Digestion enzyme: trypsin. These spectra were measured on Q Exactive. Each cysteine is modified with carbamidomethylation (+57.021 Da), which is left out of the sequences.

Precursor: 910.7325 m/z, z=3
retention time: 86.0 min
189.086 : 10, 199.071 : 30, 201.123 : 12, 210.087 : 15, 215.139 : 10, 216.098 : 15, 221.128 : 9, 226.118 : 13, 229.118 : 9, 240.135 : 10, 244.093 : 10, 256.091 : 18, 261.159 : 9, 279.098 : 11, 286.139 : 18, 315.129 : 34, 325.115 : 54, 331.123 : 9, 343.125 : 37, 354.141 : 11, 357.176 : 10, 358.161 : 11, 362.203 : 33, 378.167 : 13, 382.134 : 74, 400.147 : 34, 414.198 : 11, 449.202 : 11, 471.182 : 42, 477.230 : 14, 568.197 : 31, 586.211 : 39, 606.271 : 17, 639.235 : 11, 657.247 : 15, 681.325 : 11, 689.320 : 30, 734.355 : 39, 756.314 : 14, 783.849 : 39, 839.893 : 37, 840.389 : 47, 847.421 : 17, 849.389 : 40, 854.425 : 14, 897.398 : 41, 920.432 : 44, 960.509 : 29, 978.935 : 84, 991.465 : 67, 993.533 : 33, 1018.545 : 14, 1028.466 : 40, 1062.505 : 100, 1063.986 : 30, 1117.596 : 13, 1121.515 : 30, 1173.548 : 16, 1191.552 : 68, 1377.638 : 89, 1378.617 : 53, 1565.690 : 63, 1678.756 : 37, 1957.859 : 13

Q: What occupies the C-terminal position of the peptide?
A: K, lysine.

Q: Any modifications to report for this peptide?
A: None to report.

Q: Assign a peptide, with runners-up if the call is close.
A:
  ESGSGADAVYDLGMWEAAADKEDSQK | 0.99

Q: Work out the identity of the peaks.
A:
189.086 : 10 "a2", 199.071 : 30 "b2-H2O", 201.123 : 12 "internal-DL-CO", 210.087 : 15 "?", 215.139 : 10 "?", 216.098 : 15 "internal-SQ", 221.128 : 9 "?", 226.118 : 13 "?", 229.118 : 9 "internal-DL", 240.135 : 10 "?", 244.093 : 10 "internal-GAD", 256.091 : 18 "b3-H2O", 261.159 : 9 "?", 279.098 : 11 "internal-YD", 286.139 : 18 "internal-DAV", 315.129 : 34 "internal-GADA", 325.115 : 54 "?", 331.123 : 9 "internal-DSQ", 343.125 : 37 "b4-H2O", 354.141 : 11 "?", 357.176 : 10 "internal-ADAV", 358.161 : 11 "?", 362.203 : 33 "y3", 378.167 : 13 "internal-VYD", 382.134 : 74 "?", 400.147 : 34 "b5-H2O", 414.198 : 11 "?", 449.202 : 11 "internal-DAVY", 471.182 : 42 "b6-H2O", 477.230 : 14 "y4", 568.197 : 31 "?", 586.211 : 39 "b7-H2O", 606.271 : 17 "y5", 639.235 : 11 "?", 657.247 : 15 "b8-H2O", 681.325 : 11 "?", 689.320 : 30 "y12 2+", 734.355 : 39 "y6", 756.314 : 14 "b9-H2O", 783.849 : 39 "?", 839.893 : 37 "y15 2+", 840.389 : 47 "y15 2+ 13C", 847.421 : 17 "?", 849.389 : 40 "y7", 854.425 : 14 "?", 897.398 : 41 "y16 2+", 920.432 : 44 "y8", 960.509 : 29 "?", 978.935 : 84 "y17 2+", 991.465 : 67 "y9", 993.533 : 33 "?", 1018.545 : 14 "?", 1028.466 : 40 "y18 2+", 1062.505 : 100 "y10", 1063.986 : 30 "y19 2+", 1117.596 : 13 "?", 1121.515 : 30 "y20 2+", 1173.548 : 16 "y11-H2O", 1191.552 : 68 "y11", 1377.638 : 89 "y12", 1378.617 : 53 "?", 1565.690 : 63 "y14", 1678.756 : 37 "y15", 1957.859 : 13 "?"

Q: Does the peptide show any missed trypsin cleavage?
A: Cleavage did not occur after K21; the total is 1.

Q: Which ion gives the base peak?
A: m/z 1062.505 is due to y10, that is, the last 10 residues (AAADKEDSQK), charge 1+.

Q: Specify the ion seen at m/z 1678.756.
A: mz=1678.756; ion=y15; description=the last 15 residues (LGMWEAAADKEDSQK), charge 1+

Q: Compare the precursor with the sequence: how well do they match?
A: theoretical_mz=910.7327; error=-0.2 ppm.